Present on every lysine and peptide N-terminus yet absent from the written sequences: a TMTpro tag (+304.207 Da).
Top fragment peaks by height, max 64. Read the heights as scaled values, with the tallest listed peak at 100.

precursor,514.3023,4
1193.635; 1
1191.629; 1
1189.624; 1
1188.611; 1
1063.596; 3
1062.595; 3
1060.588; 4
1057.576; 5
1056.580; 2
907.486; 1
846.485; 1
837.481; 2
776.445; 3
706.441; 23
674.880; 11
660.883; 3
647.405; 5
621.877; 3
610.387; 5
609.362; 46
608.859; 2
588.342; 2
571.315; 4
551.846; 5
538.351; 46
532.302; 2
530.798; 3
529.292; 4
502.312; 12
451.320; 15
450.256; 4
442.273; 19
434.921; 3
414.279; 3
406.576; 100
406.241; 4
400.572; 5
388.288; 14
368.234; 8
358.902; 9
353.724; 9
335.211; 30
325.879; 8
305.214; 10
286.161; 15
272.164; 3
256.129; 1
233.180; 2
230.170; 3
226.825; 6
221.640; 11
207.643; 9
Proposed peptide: HEKVDMPASK - 0.99
Formula: C72[13C]21H155N17[15N]6O25S | Calculated monoisotopic mass: 2053.1812 Da | Matched intensity: 77% | Bond coverage: 8 of 9 | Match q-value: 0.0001 | Protein match: Small ribosomal subunit protein uS8 (rpsH, Q6MJ26) | Residues: 19-28 | Order not fixed by the main ion series: P7-A8
Interpreted peaks:
1193.635; 1 (?)
1191.629; 1 (?)
1189.624; 1 (?)
1188.611; 1 (?)
1063.596; 3 (?)
1062.595; 3 (?)
1060.588; 4 (?)
1057.576; 5 (?)
1056.580; 2 (?)
907.486; 1 (?)
846.485; 1 (?)
837.481; 2 (y5)
776.445; 3 (internal-EKVD)
706.441; 23 (y4)
674.880; 11 (b6++)
660.883; 3 (?)
647.405; 5 (internal-KVD)
621.877; 3 (?)
610.387; 5 (?)
609.362; 46 (b5++)
608.859; 2 (?)
588.342; 2 (?)
571.315; 4 (b2)
551.846; 5 (b4++)
538.351; 46 (y2)
532.302; 2 (?)
530.798; 3 (?)
529.292; 4 (?)
502.312; 12 (b3++)
451.320; 15 (y1)
450.256; 4 (b6+++)
442.273; 19 (b1)
434.921; 3 (?)
414.279; 3 (a1)
406.576; 100 (b5+++)
406.241; 4 (?)
400.572; 5 (?)
388.288; 14 (?)
368.234; 8 (b4+++)
358.902; 9 (?)
353.724; 9 (y4++)
335.211; 30 (b3+++)
325.879; 8 (?)
305.214; 10 (tag ion)
286.161; 15 (b2++)
272.164; 3 (?)
256.129; 1 (internal-PAS)
233.180; 2 (?)
230.170; 3 (?)
226.825; 6 (?)
221.640; 11 (b1++)
207.643; 9 (?)

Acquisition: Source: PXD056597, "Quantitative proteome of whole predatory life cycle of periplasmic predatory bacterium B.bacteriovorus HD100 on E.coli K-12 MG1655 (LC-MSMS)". The sample was prepared from Bdellovibrio bacteriovorus HD100. Experimental condition: strain: HD100 and K-12 MG1655; material: cell pellet; genotype: wild type; medium: Ca/HEPES buffer. Digestion protease: trypsin. Spectra from Orbitrap Fusion Lumos.